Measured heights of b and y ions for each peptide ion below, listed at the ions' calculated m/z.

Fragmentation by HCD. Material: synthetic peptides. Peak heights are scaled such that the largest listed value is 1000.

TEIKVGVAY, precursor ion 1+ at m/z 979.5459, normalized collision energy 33
182.081 = 14 <y1>
231.098 = 1000 <b2>
253.118 = 46 <y2>
344.182 = 414 <b3>
472.277 = 181 <b4>
508.277 = 32 <y5>
571.345 = 774 <b5>
628.366 = 364 <b6>
636.372 = 249 <y6>
727.435 = 235 <b7>
749.456 = 96 <y7>
798.472 = 181 <b8>

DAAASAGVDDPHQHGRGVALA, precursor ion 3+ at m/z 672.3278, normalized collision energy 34
187.071 = 1000 <b2>
203.139 = 30 <y2>
258.108 = 869 <b3>
329.146 = 169 <b4>
416.178 = 55 <b5>
523.286 = 175 <y10^2>
544.236 = 19 <b7>
571.812 = 925 <y11^2>
629.326 = 102 <y12^2>
643.389 = 200 <y7>
686.839 = 113 <y13^2>
736.374 = 62 <y14^2>
764.884 = 349 <y15^2>
780.448 = 266 <y8>
800.403 = 230 <y16^2>
843.919 = 290 <y17^2>
879.438 = 152 <y18^2>
908.506 = 170 <y9>
914.956 = 50 <y19^2>
1045.565 = 45 <y10>
1142.618 = 172 <y11>

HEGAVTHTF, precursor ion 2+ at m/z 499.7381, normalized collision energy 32
166.086 = 341 <y1>
267.109 = 953 <b2>
267.134 = 389 <y2>
366.675 = 534 <b7^2>
404.193 = 257 <y3>
417.199 = 1000 <b8^2>
595.283 = 631 <b6>
732.367 = 475 <y7>

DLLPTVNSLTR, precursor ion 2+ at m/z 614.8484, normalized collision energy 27
175.119 = 9 <y1>
229.118 = 565 <b2>
276.167 = 7 <y2>
342.202 = 100 <b3>
389.251 = 5 <y3>
395.725 = 3 <y7^2>
439.255 = 3 <b4>
444.251 = 962 <y8^2>
476.283 = 20 <y4>
500.793 = 167 <y9^2>
540.303 = 2 <b5>
590.326 = 70 <y5>
689.394 = 64 <y6>
790.442 = 66 <y7>
887.495 = 1000 <y8>
1000.579 = 34 <y9>

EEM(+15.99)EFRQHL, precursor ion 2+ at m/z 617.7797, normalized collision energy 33
259.092 = 370 <b2>
269.161 = 794 <y2>
350.698 = 261 <y5^2>
397.219 = 150 <y3>
406.128 = 136 <b3>
488.737 = 638 <y7^2>
552.232 = 426 <b8^2>
553.320 = 546 <y4>
700.389 = 898 <y5>
829.432 = 1000 <y6>
838.340 = 234 <b6>
966.399 = 602 <b7>
976.467 = 372 <y7>

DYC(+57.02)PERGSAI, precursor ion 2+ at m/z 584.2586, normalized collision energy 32
132.102 = 88 <y1>
203.139 = 47 <y2>
279.098 = 132 <b2>
290.171 = 2 <y3>
347.193 = 2 <y4>
365.198 = 51 <y7^2>
439.128 = 98 <b3>
445.213 = 136 <y8^2>
483.193 = 3 <b8^2>
503.294 = 43 <y5>
632.336 = 33 <y6>
729.389 = 1000 <y7>
821.325 = 10 <b6>
878.346 = 7 <b7>
889.420 = 260 <y8>
965.378 = 29 <b8>
1036.415 = 41 <b9>

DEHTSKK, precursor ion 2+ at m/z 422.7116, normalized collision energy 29
147.113 = 808 <y1>
245.077 = 188 <b2>
275.208 = 82 <y2>
300.677 = 1000 <y5^2>
362.240 = 319 <y3>
365.198 = 397 <y6^2>
382.136 = 485 <b3>
463.287 = 604 <y4>
483.183 = 308 <b4>
570.215 = 150 <b5>
600.346 = 495 <y5>
698.310 = 202 <b6>

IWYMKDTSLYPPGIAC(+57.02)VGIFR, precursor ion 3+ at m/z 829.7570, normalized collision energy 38
175.119 = 360 <y1>
300.171 = 362 <b2>
322.187 = 79 <y2>
463.234 = 172 <b3>
492.293 = 200 <y4>
545.297 = 414 <y10^2>
591.361 = 128 <y5>
593.824 = 497 <y11^2>
751.392 = 254 <y6>
822.429 = 656 <y7>
935.513 = 106 <y8>
992.535 = 521 <y9>
1089.587 = 1000 <y10>
1186.640 = 418 <y11>

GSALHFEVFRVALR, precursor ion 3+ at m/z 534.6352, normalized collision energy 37
145.061 = 53 <b2>
175.119 = 220 <y1>
216.098 = 74 <b3>
288.203 = 15 <y2>
359.240 = 54 <y3>
430.777 = 178 <y7^2>
458.309 = 84 <y4>
466.241 = 16 <b5>
495.298 = 194 <y8^2>
568.832 = 964 <y9^2>
637.362 = 1000 <y10^2>
693.904 = 314 <y11^2>
729.422 = 129 <y12^2>
742.352 = 19 <b7>

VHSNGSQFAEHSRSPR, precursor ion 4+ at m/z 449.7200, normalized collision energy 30
175.119 = 31 <y1>
237.135 = 171 <b2>
291.635 = 20 <b6^2>
313.830 = 22 <y8^3>
362.853 = 35 <y9^3>
370.202 = 241 <y6^2>
434.723 = 172 <y7^2>
438.210 = 27 <b4>
470.241 = 811 <y8^2>
495.231 = 198 <b5>
543.776 = 1000 <y9^2>
582.263 = 76 <b6>
607.805 = 277 <y10^2>
710.322 = 100 <b7>

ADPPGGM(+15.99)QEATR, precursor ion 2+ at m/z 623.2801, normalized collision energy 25
175.119 = 1 <y1>
187.071 = 5 <b2>
276.167 = 1 <y2>
284.124 = 8 <b3>
347.204 = 3 <y3>
381.177 = 5 <b4>
433.195 = 1 <y8^2>
438.198 = 1 <b5>
476.246 = 1 <y4>
481.722 = 22 <y9^2>
495.220 = 1 <b6>
530.248 = 1000 <y10^2>
587.761 = 12 <y11^2>
604.305 = 1 <y5>
751.340 = 1 <y6>
808.362 = 3 <y7>
865.383 = 9 <y8>
962.436 = 42 <y9>
970.393 = 1 <b10>
1059.489 = 9 <y10>

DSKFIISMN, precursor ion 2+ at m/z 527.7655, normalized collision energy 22
133.061 = 1000 <y1>
203.066 = 44 <b2>
264.101 = 342 <y2>
331.161 = 54 <b3>
351.133 = 493 <y3>
352.703 = 8 <b6^2>
396.219 = 57 <b7^2>
461.739 = 25 <b8^2>
464.217 = 287 <y4>
478.230 = 85 <b4>
577.301 = 32 <y5>
591.314 = 405 <b5>
704.398 = 638 <b6>
724.370 = 36 <y6>
791.430 = 330 <b7>
852.465 = 44 <y7>
922.470 = 353 <b8>

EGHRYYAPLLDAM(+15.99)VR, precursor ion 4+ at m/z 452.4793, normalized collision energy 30
175.119 = 154 <y1>
187.071 = 28 <b2>
211.115 = 6 <y3^2>
246.634 = 52 <y4^2>
274.187 = 187 <y2>
304.147 = 36 <y5^2>
322.151 = 21 <b5^2>
324.130 = 7 <b3>
360.689 = 21 <y6^2>
403.683 = 134 <b6^2>
421.223 = 221 <y3>
439.201 = 1000 <b7^2>
487.728 = 922 <b8^2>
492.260 = 369 <y4>
544.270 = 475 <b9^2>
600.812 = 28 <b10^2>
607.287 = 830 <y5>
643.295 = 30 <b5>
658.325 = 46 <b11^2>
693.844 = 8 <b12^2>
720.371 = 111 <y6>
806.358 = 69 <b6>
877.395 = 682 <b7>
1087.532 = 40 <b9>